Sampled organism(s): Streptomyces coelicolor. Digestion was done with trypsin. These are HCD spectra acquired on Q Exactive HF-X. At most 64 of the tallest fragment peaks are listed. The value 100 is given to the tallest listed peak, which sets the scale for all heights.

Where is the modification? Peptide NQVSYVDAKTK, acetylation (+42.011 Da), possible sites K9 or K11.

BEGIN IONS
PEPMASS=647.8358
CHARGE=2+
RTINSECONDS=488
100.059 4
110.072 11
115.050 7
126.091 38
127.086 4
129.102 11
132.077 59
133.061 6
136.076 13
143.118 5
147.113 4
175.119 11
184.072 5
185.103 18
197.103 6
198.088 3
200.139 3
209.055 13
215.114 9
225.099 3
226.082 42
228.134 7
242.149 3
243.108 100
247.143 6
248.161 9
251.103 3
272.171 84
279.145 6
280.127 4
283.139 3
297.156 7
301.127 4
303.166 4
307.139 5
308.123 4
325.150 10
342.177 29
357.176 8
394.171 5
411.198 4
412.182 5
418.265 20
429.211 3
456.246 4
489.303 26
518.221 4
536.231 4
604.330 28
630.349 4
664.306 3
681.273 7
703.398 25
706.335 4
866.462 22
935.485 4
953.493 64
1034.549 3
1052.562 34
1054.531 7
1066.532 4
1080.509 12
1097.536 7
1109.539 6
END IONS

What is seen for y1 at 147.113 and y2 at 248.161 fits K9 and does not fit K11. Site: K9. Peptide: NQVSYVDAK(ac)TK.

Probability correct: 99%
Matched peaks: 126.091 (imm. K(ac)-NH3); 129.102 (y1-H2O); 136.076 (imm. Y); 143.118 (imm. K(ac)); 147.113 (y1); 200.139 (internal QV-CO); 215.114 (a2); 225.099 (b2-H2O); 226.082 (b2-NH3); 228.134 (internal QV); 242.149 (internal AK(ac)); 243.108 (b2); 248.161 (y2); 251.103 (internal SY); 325.150 (b3-NH3); 342.177 (b3); 357.176 (internal DAK(ac)); 411.198 (b4-H2O); 412.182 (b4-NH3); 418.265 (y3); 429.211 (b4); 456.246 (internal VDAK(ac)); 489.303 (y4); 604.330 (y5); 703.398 (y6); 866.462 (y7); 935.485 (y8-H2O); 953.493 (y8); 1034.549 (y9-H2O); 1052.562 (y9)